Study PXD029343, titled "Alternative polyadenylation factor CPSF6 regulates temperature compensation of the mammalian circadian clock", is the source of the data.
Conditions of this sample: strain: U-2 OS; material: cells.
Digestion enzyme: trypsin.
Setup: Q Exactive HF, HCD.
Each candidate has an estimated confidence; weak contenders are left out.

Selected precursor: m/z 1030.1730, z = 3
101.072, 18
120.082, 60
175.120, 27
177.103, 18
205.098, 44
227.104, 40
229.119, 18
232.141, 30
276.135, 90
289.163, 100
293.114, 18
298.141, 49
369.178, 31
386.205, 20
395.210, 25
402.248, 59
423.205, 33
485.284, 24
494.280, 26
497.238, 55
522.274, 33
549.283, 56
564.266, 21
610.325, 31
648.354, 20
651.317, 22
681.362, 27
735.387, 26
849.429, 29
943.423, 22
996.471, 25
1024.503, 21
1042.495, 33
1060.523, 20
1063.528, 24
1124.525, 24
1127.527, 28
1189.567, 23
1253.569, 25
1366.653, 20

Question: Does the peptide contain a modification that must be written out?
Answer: Yes, this peptide has oxidation on M20 and oxidation on M24.

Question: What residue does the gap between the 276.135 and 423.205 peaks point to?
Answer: Observed 147.070, residue mass 147.068, matched to phenylalanine (F).

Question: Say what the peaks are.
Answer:
175.120  y1
232.141  y2
289.163  y3
402.248  y4
549.283  y5
648.354  y6
735.387  y7
849.429  y8
996.471  y9
1124.525  y10
1253.569  y11
1366.653  y12
205.098  b2
276.135  b3
423.205  b4
522.274  b5
651.317  b6
943.423  b8
1042.495  b9
485.284  y5-CH4SO
1060.523  y10-CH4SO
1189.567  y11-CH4SO
177.103  a2
395.210  a4
494.280  a5
227.104  internal PE
229.119  internal VE
293.114  internal EY
298.141  internal PEA
369.178  internal PEAA
497.238  internal PEAAQ
610.325  internal PEAAQL
101.072  immonium Q
120.082  immonium F

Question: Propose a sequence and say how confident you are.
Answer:
#1 GFAFVEYEVPEAAQLALEQM[Oxidation]NSVM[Oxidation]LGGR, very strong

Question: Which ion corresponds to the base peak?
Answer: The ion y3 gives the peak at m/z 289.163; it corresponds to the last 3 residues (GGR), charge 1+.

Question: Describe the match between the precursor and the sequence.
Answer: Error in ppm: +9.4 (calculated m/z 1030.1633).

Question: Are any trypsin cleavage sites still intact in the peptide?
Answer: Missed cleavages: none.

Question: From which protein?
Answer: Poly(U)-binding-splicing factor PUF60 (PUF60, Q9UHX1), residues 171 to 198.